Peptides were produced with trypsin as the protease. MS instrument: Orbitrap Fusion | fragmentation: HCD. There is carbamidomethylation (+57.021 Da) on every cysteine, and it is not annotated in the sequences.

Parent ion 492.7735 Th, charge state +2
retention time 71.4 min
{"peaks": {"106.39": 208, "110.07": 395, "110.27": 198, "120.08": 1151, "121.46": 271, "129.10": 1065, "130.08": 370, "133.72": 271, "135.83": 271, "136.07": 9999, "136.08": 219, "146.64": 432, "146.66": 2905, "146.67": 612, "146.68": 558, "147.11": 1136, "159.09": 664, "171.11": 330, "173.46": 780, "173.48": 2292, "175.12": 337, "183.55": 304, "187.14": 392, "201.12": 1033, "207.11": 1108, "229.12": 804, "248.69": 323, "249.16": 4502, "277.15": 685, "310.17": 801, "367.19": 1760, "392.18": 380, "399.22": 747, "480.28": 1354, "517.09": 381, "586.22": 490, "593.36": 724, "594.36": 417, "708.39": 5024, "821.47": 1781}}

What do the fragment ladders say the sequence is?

Given a precursor m/z of 492.7735 and a charge of 2+, the neutral mass equals 983.532 Da.

y series | from C-terminus | start H2O + H+ (19.018):
y1 147.11: +128.09 = K
y2 310.17: +163.06 = Y
y3 367.19: +57.02 = G
y4 480.28: +113.09 = L/I
y5 593.36: +113.08 = L/I
y6 708.39: +115.03 = D
y7 821.47: +113.08 = L/I
Whole peptide (MH+) minus the last y ion: 163.07 = Y

Starting from a proton (1.007), the b series reads from the N-terminus:
b2 277.15: +276.14 = a gap, perhaps L/I + Y
b3 392.18: +115.03 = D

matched_peptide = YLDLLGYK; calculated_mass = 983.533 Da. Note that the steps do not separate L from I.

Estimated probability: 99%
Ion assignments:
129.10	y1-H2O
130.08	y1-NH3
136.07	Y immonium
147.11	y1
171.11	int. LG
201.12	int. LD-CO
229.12	int. LD
249.16	a2
277.15	b2
310.17	y2
367.19	y3
392.18	b3
399.22	int. DLLG
480.28	y4
593.36	y5
708.39	y6
821.47	y7